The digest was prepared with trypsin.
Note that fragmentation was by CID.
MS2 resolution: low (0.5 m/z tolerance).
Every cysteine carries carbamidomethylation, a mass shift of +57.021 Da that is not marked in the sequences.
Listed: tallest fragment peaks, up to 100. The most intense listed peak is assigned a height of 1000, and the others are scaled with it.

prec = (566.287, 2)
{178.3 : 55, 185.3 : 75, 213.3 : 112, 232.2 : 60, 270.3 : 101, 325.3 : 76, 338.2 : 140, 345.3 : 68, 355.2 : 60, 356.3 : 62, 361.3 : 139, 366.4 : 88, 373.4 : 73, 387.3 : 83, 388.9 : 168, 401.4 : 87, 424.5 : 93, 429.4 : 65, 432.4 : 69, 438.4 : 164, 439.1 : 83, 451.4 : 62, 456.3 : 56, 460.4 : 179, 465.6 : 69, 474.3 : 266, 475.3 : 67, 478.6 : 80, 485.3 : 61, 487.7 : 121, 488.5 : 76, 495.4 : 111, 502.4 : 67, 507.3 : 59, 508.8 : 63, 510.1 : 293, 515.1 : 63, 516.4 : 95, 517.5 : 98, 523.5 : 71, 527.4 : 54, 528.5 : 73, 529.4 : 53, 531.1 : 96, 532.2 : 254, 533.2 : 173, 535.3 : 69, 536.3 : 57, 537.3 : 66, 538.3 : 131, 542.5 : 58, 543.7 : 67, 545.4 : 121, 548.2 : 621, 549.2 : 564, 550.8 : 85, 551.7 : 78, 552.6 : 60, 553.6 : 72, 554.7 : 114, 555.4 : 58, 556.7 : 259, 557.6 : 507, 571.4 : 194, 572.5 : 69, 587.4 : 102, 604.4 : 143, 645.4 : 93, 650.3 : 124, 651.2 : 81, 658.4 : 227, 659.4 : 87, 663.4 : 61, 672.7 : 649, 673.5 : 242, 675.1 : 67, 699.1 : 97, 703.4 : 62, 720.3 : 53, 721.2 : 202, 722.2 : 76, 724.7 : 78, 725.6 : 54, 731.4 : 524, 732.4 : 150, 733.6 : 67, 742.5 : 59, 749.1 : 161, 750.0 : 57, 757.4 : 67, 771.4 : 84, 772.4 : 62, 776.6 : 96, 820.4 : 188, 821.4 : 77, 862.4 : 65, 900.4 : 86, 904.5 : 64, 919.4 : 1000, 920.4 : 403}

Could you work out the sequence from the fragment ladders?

Precursor (2+) at m/z 566.287: neutral mass 1130.559 Da.

y ions, from the C-terminus, starting at water plus a proton (19.018):
y2 232.2: +213.2 = a gap, perhaps G + R, or N + V
y3 345.3: +113.1 = L/I
y4 474.3: +129.0 = E
y5 571.4: +97.1 = P
y6 731.4: +160.0 = C(+57.02)
y7 862.4: +131.0 = M
y8 919.4: +57.0 = G
From: last y ion; to: whole peptide (MH+); difference: 212.2 = a gap, perhaps D + P, or L/I + V

Series: b; read from: N-terminus; start: a proton (1.007):
b2 213.3: +212.3 = a gap, perhaps D + P, or L/I + V
b3 270.3: +57.0 = G
b4 401.4: +131.1 = M
b6 658.4: +257.0 = a gap, perhaps A + W, or C(+57.02) + P, or E + K/Q, or R + T
b8 900.4: +242.0 = a gap, perhaps E + L/I, or K/Q + N
From the last b ion to the whole peptide (MH+, less water): 213.2 = a gap, perhaps G + R, or N + V

Putting the steps together: <gap 212.3>GMCPEL<gap 213.2>. This is not a full sequence. Any L could be I.

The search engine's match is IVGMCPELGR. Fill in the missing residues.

212.3: IV, 212.152 by calculation
213.2: GR, 213.123 by calculation
The peptide's calculated mass is 1130.558 Da.

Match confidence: firm, 99%
Peaks accounted for: 185.3 -> a2 | 213.3 -> b2 | 232.2 -> y2 | 270.3 -> b3 | 345.3 -> y3 | 366.4 -> y6(2+) | 401.4 -> b4 | 456.3 -> y4-H2O | 460.4 -> y8(2+) | 474.3 -> y4 | 475.3 -> y4 M+1 | 557.6 -> p-H2O(2+) | 571.4 -> y5 | 572.5 -> y5 M+1 | 658.4 -> b6 | 659.4 -> b6 M+1 | 731.4 -> y6 | 732.4 -> y6 M+1 | 862.4 -> y7 | 900.4 -> b8 | 919.4 -> y8 | 920.4 -> y8 M+1